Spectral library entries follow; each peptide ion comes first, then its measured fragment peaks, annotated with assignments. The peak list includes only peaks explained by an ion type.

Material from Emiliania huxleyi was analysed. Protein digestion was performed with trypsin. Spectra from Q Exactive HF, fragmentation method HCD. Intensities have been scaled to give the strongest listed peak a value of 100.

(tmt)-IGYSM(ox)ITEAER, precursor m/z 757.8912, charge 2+
112.087	3	imm R-NH3
136.076	4	imm Y
157.109	2	y(1)-H2O
158.093	9	y(1)-NH3
175.119	34	y(1)
230.171	100	tag ion
287.135	2	y(2)-NH3
315.260	22	a(1)
343.255	16	b(1)
358.172	3	y(3)-NH3
375.199	13	y(3)
400.276	12	b(2)
504.242	4	y(4)
535.345	7	a(3)
563.340	9	b(3)
622.376	3	a(4)
632.361	3	b(4)-H2O
650.371	8	b(4)
725.891	22	parent-CH4SO 2+
733.409	9	b(5)-CH4SO
846.492	4	b(6)-CH4SO
888.444	2	y(8)-CH4SO
947.540	3	b(7)-CH4SO
1051.508	2	y(9)-CH4SO
1076.583	2	b(8)-CH4SO
1108.528	9	y(10)-CH4SO
Match probability: 99%

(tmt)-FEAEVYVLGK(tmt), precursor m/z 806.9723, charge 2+
102.055	2	imm E
120.081	6	imm F
136.076	6	imm Y
201.087	5	internal EA
229.118	3	internal EV
230.170	100	tag ion
349.244	16	a(1)
376.276	22	y(1)
377.239	19	b(1)
433.297	26	y(2)
478.286	7	a(2)
506.282	22	b(2)
546.382	16	y(3)
549.324	3	a(3)
577.319	11	b(3)
645.449	6	y(4)
678.366	4	a(4)
706.361	20	b(4)
907.583	3	y(6)
940.497	2	a(6)
968.494	12	b(6)
1067.560	5	b(7)
Match probability: 99%

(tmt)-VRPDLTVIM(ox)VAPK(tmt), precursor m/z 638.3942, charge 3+
213.087	3	internal PD
219.117	5	internal M(ox)V-CO
230.170	62	tag ion
237.168	14	y(2) 2+
247.111	3	internal M(ox)V
261.127	4	internal IM(ox)
301.244	4	a(1)
329.239	5	b(1)
349.214	48	b(4) 2+
360.196	3	internal VIM(ox)
376.276	57	y(1)
405.756	5	b(5) 2+
447.274	10	b(6)-H2O 2+
456.279	17	b(6) 2+
468.314	4	b(2)-NH3
473.329	100	y(2)
485.341	3	b(2)
496.808	5	b(7)-H2O 2+
505.814	23	b(7) 2+
526.357	3	y(3)-H2O
544.366	15	y(3)
562.356	21	b(8) 2+
635.874	10	b(9) 2+
643.435	6	y(4)
680.393	6	b(4)-NH3
697.420	9	b(4)
726.471	5	y(5)-CH4SO
894.526	3	b(6)-NH3
911.552	7	b(6)
982.625	11	a(7)
1010.621	11	b(7)
Match probability: 99%